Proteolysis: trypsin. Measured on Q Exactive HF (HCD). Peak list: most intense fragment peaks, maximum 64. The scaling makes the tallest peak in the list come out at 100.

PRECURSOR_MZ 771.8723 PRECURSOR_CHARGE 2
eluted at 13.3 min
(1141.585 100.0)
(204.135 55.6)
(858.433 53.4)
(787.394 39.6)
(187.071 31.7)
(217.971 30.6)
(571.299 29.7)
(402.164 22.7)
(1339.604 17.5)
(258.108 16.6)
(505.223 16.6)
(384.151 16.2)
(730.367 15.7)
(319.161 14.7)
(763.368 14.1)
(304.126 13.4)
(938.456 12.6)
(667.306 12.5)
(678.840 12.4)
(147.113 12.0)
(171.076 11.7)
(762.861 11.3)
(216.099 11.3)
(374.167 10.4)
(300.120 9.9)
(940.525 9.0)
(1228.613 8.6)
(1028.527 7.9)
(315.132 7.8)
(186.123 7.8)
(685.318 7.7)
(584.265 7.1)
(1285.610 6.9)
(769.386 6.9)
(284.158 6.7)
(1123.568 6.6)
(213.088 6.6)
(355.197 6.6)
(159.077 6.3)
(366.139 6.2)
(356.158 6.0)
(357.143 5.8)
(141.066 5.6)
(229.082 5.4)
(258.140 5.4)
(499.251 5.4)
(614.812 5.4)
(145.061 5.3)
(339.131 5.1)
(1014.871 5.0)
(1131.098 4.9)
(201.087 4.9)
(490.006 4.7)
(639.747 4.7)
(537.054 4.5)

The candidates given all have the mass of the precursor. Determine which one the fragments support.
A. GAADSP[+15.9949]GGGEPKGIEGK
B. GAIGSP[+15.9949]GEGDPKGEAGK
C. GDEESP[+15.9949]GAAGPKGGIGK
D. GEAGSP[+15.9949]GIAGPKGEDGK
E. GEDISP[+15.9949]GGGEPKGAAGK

D, that is, GEAGSP[+15.9949]GIAGPKGEDGK.

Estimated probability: 90%
Interpreted peaks: 145.061 -> int GS, 147.113 -> y1, 159.077 -> a2, 171.076 -> int P[+15.9949]G, 186.123 -> y2-H2O, 187.071 -> b2, 201.087 -> int EA, 204.135 -> y2, 216.099 -> int AGS, 258.108 -> b3, 284.158 -> int P[+15.9949]GI, 315.132 -> b4, 319.161 -> y3, 355.197 -> int P[+15.9949]GIA, 374.167 -> a5, 384.151 -> b5-H2O, 402.164 -> b5, 505.223 -> y5, 571.299 -> y12^2+, 584.265 -> int PKGEDG, 614.812 -> y13^2+, 667.306 -> b8-H2O, 678.840 -> y15^2+, 685.318 -> b8, 730.367 -> y7, 762.861 -> precursor-H2O^2+, 763.368 -> precursor-NH3^2+, 769.386 -> y8-H2O, 787.394 -> y8, 858.433 -> y9, 1028.527 -> y11, 1123.568 -> y12-H2O, 1141.585 -> y12, 1228.613 -> y13, 1339.604 -> b15